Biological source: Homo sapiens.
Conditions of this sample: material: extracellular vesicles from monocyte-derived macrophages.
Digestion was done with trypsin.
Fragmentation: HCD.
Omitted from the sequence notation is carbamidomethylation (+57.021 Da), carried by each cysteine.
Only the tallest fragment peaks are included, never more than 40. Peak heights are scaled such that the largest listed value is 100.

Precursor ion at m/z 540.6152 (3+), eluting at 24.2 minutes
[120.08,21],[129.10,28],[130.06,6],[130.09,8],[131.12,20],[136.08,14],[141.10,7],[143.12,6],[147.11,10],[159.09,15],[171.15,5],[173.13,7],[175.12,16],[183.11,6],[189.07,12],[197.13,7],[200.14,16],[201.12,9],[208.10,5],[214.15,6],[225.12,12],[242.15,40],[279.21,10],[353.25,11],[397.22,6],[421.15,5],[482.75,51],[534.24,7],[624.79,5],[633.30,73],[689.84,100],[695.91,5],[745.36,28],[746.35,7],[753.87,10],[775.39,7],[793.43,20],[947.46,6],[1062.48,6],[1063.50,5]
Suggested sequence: LQIWDTAGQERFR
Match confidence: weak, 50%
Not ruled out: LQLWDTAGQERFR (very weak, 20%); IQLWDTAGQERFR (very weak, 20%)
Measured neutral mass: 1618.824 Da
Assignments (top candidate): 175.12 = y1, 482.75 = y8²⁺, 633.30 = y10²⁺, 689.84 = y11²⁺, 753.87 = y12²⁺, 242.15 = b2, 947.46 = y8-NH3, 624.79 = y10-NH3²⁺, 745.36 = y12-NH3²⁺, 225.12 = b2-NH3, 214.15 = a2, 120.08 = F immonium, 159.09 = W immonium